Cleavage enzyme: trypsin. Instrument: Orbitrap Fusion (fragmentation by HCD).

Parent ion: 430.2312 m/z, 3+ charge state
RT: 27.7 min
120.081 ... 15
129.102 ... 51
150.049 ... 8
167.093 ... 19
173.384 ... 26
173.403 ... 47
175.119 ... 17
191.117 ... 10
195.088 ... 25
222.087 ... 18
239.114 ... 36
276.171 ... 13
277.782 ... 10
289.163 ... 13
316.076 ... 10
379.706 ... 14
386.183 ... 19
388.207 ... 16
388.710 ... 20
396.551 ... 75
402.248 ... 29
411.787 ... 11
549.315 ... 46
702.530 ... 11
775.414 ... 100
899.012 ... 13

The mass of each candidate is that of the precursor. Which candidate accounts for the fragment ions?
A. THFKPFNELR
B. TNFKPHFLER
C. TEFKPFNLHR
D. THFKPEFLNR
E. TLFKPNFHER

Answer: D, THFKPEFLNR. Matched b and y ions stand at 6 for A, 1 for B, 1 for C, 8 for D and 1 for E.

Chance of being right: 99%
Explained peaks: 175.119 y1, 289.163 y2, 402.248 y3, 549.315 y4, 775.414 y6, 388.207 y6²⁺, 396.551 y9³⁺, 239.114 b2, 386.183 b3, 276.171 int(FK), 120.081 imm(F)